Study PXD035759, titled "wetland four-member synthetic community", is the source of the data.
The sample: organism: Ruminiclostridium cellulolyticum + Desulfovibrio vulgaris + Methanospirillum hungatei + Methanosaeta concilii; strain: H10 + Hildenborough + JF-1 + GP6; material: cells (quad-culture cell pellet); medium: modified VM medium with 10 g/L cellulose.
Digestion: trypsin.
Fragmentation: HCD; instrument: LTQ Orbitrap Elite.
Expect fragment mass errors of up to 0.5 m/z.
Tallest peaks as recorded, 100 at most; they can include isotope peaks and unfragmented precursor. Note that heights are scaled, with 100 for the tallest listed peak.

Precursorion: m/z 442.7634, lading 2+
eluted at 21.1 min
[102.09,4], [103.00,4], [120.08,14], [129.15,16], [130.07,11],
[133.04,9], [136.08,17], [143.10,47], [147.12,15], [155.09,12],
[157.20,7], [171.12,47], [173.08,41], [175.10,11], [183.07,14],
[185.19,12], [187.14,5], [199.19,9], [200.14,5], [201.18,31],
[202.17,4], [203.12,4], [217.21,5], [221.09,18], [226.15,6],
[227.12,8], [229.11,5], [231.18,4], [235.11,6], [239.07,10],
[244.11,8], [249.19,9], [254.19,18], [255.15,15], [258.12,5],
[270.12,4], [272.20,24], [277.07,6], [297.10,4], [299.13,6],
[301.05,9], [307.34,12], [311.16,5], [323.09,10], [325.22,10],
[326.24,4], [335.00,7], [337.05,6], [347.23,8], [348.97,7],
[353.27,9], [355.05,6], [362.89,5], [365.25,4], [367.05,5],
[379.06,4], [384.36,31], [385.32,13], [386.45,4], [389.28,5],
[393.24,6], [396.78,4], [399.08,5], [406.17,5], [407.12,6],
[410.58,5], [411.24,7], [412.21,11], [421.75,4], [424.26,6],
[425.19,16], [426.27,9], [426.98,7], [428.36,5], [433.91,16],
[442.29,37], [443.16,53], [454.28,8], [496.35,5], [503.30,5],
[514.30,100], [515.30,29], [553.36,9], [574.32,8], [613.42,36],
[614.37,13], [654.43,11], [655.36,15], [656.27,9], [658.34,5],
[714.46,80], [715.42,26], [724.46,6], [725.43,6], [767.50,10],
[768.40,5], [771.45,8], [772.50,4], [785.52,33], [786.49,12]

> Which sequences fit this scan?
AVTVEIPR
Confidence: near certain

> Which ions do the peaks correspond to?
143.10: a2, 171.12: b2, 175.10: y1, 244.11: a3, 254.19: b3-H2O or y2-H2O, 272.20: b3 or y2, 307.34: y5^2, 353.27: b4-H2O, 385.32: y3, 386.45: y3+i, 433.91: precursor-H2O^2, 496.35: y4-H2O, 514.30: y4, 515.30: y4+i, 613.42: y5, 614.37: y5+i, 714.46: y6, 715.42: y6+i

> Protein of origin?
S-layer domain protein (Ccel_3019, B8I8X9, Ruminiclostridium cellulolyticum), residues 276 to 283.

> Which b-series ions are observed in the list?
b2.